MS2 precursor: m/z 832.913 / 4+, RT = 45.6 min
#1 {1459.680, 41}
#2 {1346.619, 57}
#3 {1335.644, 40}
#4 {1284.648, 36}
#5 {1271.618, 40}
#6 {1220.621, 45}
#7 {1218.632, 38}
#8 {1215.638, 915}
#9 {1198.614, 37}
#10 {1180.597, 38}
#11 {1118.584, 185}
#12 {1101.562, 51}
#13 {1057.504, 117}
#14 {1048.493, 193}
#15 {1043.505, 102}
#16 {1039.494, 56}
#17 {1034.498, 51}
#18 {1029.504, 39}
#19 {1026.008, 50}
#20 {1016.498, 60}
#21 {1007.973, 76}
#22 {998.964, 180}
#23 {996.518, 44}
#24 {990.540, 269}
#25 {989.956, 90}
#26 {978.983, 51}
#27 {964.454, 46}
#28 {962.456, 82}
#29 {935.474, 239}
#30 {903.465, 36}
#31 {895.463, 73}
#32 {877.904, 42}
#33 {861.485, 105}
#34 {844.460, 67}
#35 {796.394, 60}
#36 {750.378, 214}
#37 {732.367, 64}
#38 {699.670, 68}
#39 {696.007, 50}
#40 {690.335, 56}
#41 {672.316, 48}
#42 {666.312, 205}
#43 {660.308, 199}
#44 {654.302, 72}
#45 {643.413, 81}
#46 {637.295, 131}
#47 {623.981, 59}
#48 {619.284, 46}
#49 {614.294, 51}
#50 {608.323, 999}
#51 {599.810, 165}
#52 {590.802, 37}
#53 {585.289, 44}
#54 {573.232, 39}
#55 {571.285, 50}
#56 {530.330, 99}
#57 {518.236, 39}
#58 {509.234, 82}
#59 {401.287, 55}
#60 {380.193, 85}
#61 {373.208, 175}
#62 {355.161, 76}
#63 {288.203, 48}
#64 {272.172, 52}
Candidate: EIHEQIPDTHLVM[Oxidation]HGSSSVPQEW[Dioxidation]LEIIR (90%)
Intensity explained: 63% | Measured neutral mass: 3327.623 Da | Order not shown by the fragments: E1-I2, P7-D8, T9-G15, Q21-E22, I27-R28
Matched peaks: y2 = 288.20 | int PQE = 355.16 | b3 = 380.19 | y3 = 401.29 | b4 = 509.23 | y4 = 530.33 | int PQEW[Dioxidation] = 573.23 | b15 3+ = 585.29 | y9-NH3 2+ = 599.81 | y9 2+ = 608.32 | b16 3+ = 614.29 | b5-H2O = 619.28 | b5 = 637.30 | y5 = 643.41 | b18 3+ = 672.32 | b6-H2O = 732.37 | b6 = 750.38 | y6-NH3 = 844.46 | y6 = 861.49 | b8 = 962.46 | b17 2+ = 964.45 | b18-H2O 2+ = 998.96 | b18 2+ = 1007.97 | y26 3+ = 1029.50 | b19-H2O 2+ = 1048.49 | b19 2+ = 1057.50 | y8-NH3 = 1101.56 | y8 = 1118.58 | y9-NH3 = 1198.61 | y9 = 1215.64

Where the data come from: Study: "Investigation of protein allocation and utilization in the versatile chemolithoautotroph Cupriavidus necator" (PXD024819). The sample under study is from Cupriavidus necator H16. The sample: strain: H16 (DSM 428); genome: GCA_000009285.2; material: whole cells; setting: chemostat steady state; medium: minimal medium, ammonium limitation (fructose carbon source); dilution rate: 0.25 per hour. Proteins were proteolysed with trypsin. Instrument used: Q Exactive HF. Fragmentation used: HCD.